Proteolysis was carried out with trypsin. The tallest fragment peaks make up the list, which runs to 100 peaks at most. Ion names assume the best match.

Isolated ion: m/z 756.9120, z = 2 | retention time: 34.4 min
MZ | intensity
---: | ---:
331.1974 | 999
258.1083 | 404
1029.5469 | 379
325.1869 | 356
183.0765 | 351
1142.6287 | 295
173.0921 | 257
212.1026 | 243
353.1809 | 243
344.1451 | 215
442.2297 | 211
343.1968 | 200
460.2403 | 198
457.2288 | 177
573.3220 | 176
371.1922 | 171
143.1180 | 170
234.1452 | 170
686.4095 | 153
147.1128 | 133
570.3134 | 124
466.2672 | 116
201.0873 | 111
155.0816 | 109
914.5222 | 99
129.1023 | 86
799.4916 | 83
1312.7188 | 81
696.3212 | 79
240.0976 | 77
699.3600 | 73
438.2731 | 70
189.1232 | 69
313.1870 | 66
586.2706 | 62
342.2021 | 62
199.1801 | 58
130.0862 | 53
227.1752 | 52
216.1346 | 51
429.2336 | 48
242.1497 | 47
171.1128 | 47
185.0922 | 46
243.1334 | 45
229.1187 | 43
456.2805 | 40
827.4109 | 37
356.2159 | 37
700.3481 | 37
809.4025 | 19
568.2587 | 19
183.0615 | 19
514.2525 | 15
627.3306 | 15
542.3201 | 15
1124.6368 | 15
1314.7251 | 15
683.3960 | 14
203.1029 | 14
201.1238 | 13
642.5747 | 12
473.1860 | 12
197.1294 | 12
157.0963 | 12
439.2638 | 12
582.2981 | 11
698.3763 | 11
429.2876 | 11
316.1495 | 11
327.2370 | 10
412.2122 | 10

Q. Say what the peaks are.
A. 147.1128 y1, 234.1452 y2, 331.1974 y3, 460.2403 y4, 573.3220 y5, 686.4095 y6, 799.4916 y7, 914.5222 y8, 1029.5469 y9, 1142.6287 y10, 201.0873 b2, 258.1083 b3, 371.1922 b4, 827.4109 b8, 129.1023 y1-H2O, 130.0862 y1-NH3, 216.1346 y2-H2O, 313.1870 y3-H2O, 442.2297 y4-H2O, 183.0765 b2-H2O, 240.0976 b3-H2O, 353.1809 b4-H2O, 466.2672 b5-H2O, 696.3212 b7-H2O, 809.4025 b8-H2O, 173.0921 a2, 343.1968 a4, 143.1180 int. GL-CO, 157.0963 int. PS-CO, 171.1128 int. GL, 185.0922 int. PS, 199.1801 int. LI-CO, 201.1238 int. ID-CO, 227.1752 int. LI, 229.1187 int. ID, 242.1497 int. AGL, 243.1334 int. LE, 342.2021 int. LID, 344.1451 int. IDD, 356.2159 int. ILE, 457.2288 int. LIDD

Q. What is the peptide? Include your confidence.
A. EAGLIDDIILEPSK (99%)

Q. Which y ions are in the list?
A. y1, y2, y3, y4, y5, y6, y7, y8, y9 and y10.